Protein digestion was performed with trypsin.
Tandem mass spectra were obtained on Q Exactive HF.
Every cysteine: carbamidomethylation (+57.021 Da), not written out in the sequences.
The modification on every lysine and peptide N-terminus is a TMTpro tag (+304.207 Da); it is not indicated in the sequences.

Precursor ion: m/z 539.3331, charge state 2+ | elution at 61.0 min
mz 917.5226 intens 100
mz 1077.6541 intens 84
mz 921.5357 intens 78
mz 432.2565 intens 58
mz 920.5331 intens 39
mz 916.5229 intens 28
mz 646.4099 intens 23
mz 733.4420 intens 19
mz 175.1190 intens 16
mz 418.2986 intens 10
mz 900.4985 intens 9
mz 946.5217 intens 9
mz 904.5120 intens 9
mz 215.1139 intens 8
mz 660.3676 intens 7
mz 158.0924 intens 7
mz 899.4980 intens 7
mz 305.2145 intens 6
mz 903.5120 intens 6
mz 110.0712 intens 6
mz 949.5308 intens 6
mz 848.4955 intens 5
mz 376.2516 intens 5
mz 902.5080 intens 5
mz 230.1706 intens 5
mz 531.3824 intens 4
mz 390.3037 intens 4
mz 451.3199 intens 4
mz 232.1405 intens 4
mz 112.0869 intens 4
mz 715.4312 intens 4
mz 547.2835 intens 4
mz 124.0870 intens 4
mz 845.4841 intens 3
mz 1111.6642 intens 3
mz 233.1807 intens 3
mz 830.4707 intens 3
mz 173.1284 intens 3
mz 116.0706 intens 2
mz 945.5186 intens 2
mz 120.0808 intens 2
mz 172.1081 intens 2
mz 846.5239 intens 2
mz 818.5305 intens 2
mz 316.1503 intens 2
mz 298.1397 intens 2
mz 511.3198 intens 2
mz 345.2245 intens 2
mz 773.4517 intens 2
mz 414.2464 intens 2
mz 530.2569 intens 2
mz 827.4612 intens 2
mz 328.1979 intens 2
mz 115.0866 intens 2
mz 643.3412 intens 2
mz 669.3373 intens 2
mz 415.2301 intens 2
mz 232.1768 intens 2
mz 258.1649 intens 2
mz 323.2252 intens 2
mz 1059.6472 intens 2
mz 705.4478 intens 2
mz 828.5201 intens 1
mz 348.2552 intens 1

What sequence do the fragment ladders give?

Taking the precursor at m/z 539.3331 with its charge of 2+, we get a neutral mass of 1076.652 Da.

Reading the y ions from the C-terminus, with water plus a proton (19.018) as the start:
y1 175.1190: +156.1012 = R
y2 232.1405: +57.0215 = G
y3 345.2245: +113.0840 = L/I
y4 432.2565: +87.0320 = S
y5 547.2835: +115.0270 = D
y6 660.3676: +113.0841 = L/I
The gap from the last y ion to the whole peptide (MH+) is 417.29, which corresponds to L/I with the terminal +304.21

b ladder, read from the N-terminal end, beginning with a proton (1.007):
b1 418.2986: +417.2913 = L/I with the terminal +304.21
b2 531.3824: +113.0838 = L/I
b3 646.4099: +115.0275 = D
b4 733.4420: +87.0321 = S
b5 846.5239: +113.0819 = L/I
Interval from the last b ion to the full peptide (MH+ less H2O): 213.12 = maybe G + R, or N + V; order not shown

The spectrum is assigned to ILDSIGR, calculated mass 1076.651 Da. Telling L from I takes more than these masses.

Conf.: 99%
Ion assignments: imm R-17 = 112.09 | y1-17 = 158.09 | y1 = 175.12 | y2-17 = 215.11 | y2 = 232.14 | internal LDS-18 = 298.14 | whole tag = 305.21 | internal LDS = 316.15 | y3-17 = 328.20 | y3 = 345.22 | a1 = 390.30 | y4-18 = 414.25 | y4-17 = 415.23 | b1 = 418.30 | y4 = 432.26 | y5-17 = 530.26 | b2 = 531.38 | y5 = 547.28 | y6-17 = 643.34 | b3 = 646.41 | y6 = 660.37 | a4 = 705.45 | b4-18 = 715.43 | b4 = 733.44 | a5 = 818.53 | b5-18 = 828.52 | b5 = 846.52 | precursor = 1077.65